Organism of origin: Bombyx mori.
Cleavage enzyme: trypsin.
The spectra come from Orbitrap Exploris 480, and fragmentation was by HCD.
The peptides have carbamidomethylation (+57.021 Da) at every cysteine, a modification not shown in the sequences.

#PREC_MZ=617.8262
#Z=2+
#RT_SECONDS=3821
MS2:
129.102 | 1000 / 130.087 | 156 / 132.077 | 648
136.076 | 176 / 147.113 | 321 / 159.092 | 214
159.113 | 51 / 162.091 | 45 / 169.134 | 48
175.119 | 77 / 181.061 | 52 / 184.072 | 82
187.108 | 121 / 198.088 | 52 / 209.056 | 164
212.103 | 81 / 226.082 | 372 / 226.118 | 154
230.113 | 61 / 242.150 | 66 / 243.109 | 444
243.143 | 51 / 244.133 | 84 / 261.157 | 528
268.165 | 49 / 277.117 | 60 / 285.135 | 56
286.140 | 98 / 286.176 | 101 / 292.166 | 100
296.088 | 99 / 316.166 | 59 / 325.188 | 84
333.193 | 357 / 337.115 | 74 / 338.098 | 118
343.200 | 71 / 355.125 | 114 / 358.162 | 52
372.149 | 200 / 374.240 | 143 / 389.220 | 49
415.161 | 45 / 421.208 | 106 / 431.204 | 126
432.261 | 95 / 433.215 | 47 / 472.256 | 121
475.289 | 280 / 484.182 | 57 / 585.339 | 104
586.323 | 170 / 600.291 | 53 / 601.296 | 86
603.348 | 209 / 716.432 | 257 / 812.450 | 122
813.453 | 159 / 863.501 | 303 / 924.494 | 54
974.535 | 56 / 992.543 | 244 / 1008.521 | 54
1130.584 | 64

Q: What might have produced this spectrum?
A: NQEFLQTINK, probability 0.99

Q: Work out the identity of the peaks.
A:
147.113 → y1+
261.157 → y2+
374.240 → y3+
475.289 → y4+
603.348 → y5+
716.432 → y6+
863.501 → y7+
992.543 → y8+
243.109 → b2+
372.149 → b3+
129.102 → y1-H2O+
130.087 → y1-NH3+
244.133 → y2-NH3+
585.339 → y5-H2O+
586.323 → y5-NH3+
974.535 → y8-H2O+
226.082 → b2-NH3+
355.125 → b3-NH3+
212.103 → internal-QT-H2O
230.113 → internal-QT
242.150 → internal-LQ
277.117 → internal-EF
325.188 → internal-LQT-H2O
343.200 → internal-LQT
389.220 → internal-FLQ

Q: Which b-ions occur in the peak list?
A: b2 and b3.

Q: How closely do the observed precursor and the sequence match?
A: Calculated m/z: 617.8250; error: +2.0 ppm.

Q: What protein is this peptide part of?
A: Plasminogen receptor (KT) (A0A8R1WK77), residues 16 to 25.